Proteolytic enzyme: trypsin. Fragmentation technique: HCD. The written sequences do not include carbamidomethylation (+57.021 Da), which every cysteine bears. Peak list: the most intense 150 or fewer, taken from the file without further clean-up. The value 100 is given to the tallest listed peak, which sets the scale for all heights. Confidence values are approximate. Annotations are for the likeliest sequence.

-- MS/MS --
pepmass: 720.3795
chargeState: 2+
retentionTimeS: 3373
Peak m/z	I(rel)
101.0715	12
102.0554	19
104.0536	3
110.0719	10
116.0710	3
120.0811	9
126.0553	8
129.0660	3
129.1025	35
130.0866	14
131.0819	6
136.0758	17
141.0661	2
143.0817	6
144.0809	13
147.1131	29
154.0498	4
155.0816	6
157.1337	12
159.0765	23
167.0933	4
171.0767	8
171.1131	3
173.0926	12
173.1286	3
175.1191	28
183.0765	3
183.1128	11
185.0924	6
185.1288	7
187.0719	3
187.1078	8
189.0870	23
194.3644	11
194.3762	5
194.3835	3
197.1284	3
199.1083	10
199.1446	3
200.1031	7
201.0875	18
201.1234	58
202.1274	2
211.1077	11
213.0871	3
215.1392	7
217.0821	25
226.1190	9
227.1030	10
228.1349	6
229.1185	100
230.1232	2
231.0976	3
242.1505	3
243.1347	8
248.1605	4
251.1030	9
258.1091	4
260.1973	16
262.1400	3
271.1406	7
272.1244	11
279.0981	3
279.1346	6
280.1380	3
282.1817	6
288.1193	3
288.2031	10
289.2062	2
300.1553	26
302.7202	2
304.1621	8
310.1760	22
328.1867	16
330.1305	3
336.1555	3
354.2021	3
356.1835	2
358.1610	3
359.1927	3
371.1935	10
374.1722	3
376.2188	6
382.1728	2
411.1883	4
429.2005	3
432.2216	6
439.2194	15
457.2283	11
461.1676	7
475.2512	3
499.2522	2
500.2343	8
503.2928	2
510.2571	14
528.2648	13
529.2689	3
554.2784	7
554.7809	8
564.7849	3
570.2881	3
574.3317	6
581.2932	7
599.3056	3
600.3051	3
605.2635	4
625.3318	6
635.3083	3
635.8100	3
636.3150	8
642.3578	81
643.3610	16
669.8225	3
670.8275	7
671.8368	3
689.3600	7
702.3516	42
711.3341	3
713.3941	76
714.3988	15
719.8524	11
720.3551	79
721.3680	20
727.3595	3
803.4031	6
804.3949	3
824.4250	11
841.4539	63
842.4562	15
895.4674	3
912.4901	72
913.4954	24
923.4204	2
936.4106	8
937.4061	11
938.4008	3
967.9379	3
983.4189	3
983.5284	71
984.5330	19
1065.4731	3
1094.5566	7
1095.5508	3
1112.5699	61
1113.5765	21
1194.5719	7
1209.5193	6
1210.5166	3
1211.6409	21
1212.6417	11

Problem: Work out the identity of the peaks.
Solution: {"175.1191": "y(1)", "304.1621": "y(2)", "432.2216": "y(3)", "642.3578": "y(5)", "713.3941": "y(6)", "841.4539": "y(7)", "912.4901": "y(8)", "983.5284": "y(9)", "1112.5699": "y(10)", "1211.6409": "y(11)", "229.1185": "b(2)", "328.1867": "b(3)", "457.2283": "b(4)", "528.2648": "b(5)", "599.3056": "b(6)", "727.3595": "b(7)", "625.3318": "y(5)-17", "824.4250": "y(7)-17", "1094.5566": "y(10)-18", "211.1077": "b(2)-18", "310.1760": "b(3)-18", "439.2194": "b(4)-18", "510.2571": "b(5)-18", "581.2932": "b(6)-18", "102.0554": "a(1)", "201.1234": "a(2)", "143.0817": "internal AA", "173.0926": "internal EA-28", "183.0765": "internal EA-18", "199.1446": "internal VV", "200.1031": "internal AQ", "201.0875": "internal EA", "242.1505": "internal IQ", "258.1091": "internal QE", "271.1406": "internal AAQ", "272.1244": "internal EAA", "282.1817": "internal API", "300.1553": "internal VEA", "371.1935": "internal IQE", "101.0715": "imm Q", "202.1274": "a(2) 13C", "230.1232": "b(2) 13C", "529.2689": "b(5) 13C", "600.3051": "b(6) 13C", "643.3610": "y(5) 13C", "714.3988": "y(6) 13C", "842.4562": "y(7) 13C", "913.4954": "y(8) 13C", "984.5330": "y(9) 13C", "1095.5508": "y(10)-18 13C", "1113.5765": "y(10) 13C", "1212.6417": "y(11) 13C"}

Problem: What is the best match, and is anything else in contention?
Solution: Q(deam)VVEAAQAPIQER
Chance of being right: 0.99
Alternatives: n/a

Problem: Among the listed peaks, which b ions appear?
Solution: b2, b3, b4, b5, b6 and b7.

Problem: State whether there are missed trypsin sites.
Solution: Missed cleavages: none.